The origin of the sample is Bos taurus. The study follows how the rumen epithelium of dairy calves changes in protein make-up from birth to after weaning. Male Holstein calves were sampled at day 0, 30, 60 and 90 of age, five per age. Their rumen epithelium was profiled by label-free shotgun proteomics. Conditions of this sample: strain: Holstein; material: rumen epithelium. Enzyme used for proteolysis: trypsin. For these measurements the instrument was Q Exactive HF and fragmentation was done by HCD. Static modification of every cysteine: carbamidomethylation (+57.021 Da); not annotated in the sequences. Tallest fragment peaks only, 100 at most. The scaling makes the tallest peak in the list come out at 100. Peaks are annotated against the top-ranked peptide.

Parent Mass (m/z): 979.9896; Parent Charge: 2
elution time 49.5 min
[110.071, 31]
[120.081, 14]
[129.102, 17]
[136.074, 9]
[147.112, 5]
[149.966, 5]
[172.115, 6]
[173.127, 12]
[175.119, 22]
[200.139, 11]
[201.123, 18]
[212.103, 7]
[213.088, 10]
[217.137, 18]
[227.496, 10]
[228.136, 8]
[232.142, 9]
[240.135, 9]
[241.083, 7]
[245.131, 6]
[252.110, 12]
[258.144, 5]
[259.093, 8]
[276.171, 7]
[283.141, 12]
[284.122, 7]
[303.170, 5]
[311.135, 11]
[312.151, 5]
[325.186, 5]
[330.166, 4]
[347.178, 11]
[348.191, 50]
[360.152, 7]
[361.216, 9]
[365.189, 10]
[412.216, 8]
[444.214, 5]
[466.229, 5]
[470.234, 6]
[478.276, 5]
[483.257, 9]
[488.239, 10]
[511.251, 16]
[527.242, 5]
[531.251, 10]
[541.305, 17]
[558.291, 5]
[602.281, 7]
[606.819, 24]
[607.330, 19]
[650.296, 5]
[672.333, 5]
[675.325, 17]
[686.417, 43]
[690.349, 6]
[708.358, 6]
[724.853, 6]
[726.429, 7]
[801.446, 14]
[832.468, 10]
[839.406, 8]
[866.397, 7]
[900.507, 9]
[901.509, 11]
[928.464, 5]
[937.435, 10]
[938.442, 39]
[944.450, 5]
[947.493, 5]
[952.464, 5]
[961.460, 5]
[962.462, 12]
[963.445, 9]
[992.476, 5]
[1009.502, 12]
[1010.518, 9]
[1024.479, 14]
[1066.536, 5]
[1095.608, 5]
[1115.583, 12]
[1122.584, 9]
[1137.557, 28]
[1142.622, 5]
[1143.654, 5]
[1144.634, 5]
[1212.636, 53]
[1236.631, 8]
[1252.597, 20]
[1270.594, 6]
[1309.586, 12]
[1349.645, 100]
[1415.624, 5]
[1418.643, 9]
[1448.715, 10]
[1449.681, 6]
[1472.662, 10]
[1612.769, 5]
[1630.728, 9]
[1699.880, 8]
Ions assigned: 120.081 [F immonium]; 136.074 [Y immonium]; 173.127 [a2]; 175.119 [y1]; 201.123 [b2]; 284.122 [int(PDA)]; 348.191 [b3]; 361.216 [y3]; 412.216 [int(PDAK)]; 483.257 [a4]; 511.251 [b4]; 675.325 [y12 2+]; 724.853 [y13 2+]; 938.442 [y8]; 1066.536 [y9]; 1137.557 [y10]; 1252.597 [y11]; 1349.645 [y12]; 1448.715 [y13]
What it could be: {"SIFYVPDAKPSMFDVSR": "confident, 99%"}
Mods: none
Formula: C90H135N21O26S
Calculated monoisotopic mass: 1957.9608 Da
Matched intensity: 34%
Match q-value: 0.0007
Organism: Bos taurus
Measured neutral mass: 1957.965 Da